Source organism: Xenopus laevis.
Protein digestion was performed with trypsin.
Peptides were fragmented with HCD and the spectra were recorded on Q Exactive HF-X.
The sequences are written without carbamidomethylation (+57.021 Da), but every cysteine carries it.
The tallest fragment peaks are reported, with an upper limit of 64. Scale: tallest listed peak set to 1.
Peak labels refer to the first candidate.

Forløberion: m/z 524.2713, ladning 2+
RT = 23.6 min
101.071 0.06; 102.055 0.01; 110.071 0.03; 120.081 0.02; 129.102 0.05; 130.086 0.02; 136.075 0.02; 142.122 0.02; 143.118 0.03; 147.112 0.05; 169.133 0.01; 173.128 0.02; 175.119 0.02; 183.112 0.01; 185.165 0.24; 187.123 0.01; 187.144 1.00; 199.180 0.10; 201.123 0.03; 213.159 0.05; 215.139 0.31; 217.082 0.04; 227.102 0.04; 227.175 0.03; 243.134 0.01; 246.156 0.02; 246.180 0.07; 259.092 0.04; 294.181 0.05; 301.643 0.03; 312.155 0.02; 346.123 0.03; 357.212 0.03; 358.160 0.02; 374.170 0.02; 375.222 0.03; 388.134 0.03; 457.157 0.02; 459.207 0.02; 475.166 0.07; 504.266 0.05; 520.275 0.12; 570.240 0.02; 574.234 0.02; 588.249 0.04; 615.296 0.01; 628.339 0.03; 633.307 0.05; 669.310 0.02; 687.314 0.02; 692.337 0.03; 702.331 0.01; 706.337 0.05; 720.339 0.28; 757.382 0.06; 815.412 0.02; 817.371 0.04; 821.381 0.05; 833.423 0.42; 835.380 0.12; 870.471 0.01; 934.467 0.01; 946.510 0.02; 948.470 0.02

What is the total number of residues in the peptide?
Residues: 9.

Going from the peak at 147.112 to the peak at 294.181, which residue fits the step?
A difference of 147.069 is observed; it matches phenylalanine (F), residue mass 147.068.

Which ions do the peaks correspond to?
y1 +K 147.11 | y2 +F 294.18 | y4 +PE 520.28 | y6 +GE 706.34 | y7 +E 835.38 | y8 +I 948.47 | b2 +VI 213.16 | y1-H2O 129.10 | y1-NH3 130.09 | y7-H2O 817.37 | a2 185.17 | Imm-E 102.06 | Imm-F 120.08

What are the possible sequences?
VIEGEPEFK
ID confidence: firm

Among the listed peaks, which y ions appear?
y1, y2, y4, y6, y7 and y8.